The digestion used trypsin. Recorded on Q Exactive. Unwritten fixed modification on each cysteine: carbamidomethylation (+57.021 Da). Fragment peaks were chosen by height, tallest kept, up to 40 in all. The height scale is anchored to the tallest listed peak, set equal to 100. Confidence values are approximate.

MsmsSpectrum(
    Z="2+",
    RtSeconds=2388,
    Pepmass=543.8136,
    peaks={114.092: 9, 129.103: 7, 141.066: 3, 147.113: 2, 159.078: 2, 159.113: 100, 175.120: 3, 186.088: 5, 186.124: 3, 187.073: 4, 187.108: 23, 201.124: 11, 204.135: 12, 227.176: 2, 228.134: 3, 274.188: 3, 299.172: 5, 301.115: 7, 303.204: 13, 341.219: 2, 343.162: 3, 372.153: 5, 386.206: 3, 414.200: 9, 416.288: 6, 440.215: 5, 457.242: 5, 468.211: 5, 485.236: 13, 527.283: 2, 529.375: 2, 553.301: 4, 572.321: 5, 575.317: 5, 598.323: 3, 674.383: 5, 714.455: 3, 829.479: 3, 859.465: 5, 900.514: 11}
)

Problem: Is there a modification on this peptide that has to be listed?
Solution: Nope.

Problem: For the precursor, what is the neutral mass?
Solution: Using (m/z − 1.00728) × 2, the mass is 1085.613 Da.

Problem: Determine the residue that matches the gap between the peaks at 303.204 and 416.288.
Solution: For a gap of 113.084, the match is leucine or isoleucine (L/I), with residue mass 113.084.

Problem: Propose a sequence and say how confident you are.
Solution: SVADANLIVGK
P(correct): 99%
Runners-up: none close

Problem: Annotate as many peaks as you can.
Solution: [(147.11, "y1"), (204.14, "y2"), (303.20, "y3"), (416.29, "y4"), (529.38, "y5"), (714.46, "y7"), (829.48, "y8"), (900.51, "y9"), (187.11, "b2"), (129.10, "y1-H2O"), (186.12, "y2-H2O"), (159.11, "a2"), (159.08, "internal-AD-CO"), (186.09, "internal-AN"), (187.07, "internal-AD"), (227.18, "internal-LI"), (228.13, "internal-NL"), (299.17, "internal-ANL"), (301.12, "internal-DAN"), (341.22, "internal-NLI"), (372.15, "internal-ADAN")]
Further peaks fit a co-eluting peptide: DINAVTAEVR, 2+, precursor 544.29. Ions: y1 175.12, y2 274.19, b3 343.16, b4 414.20, y5 575.32, y6 674.38, y8 859.47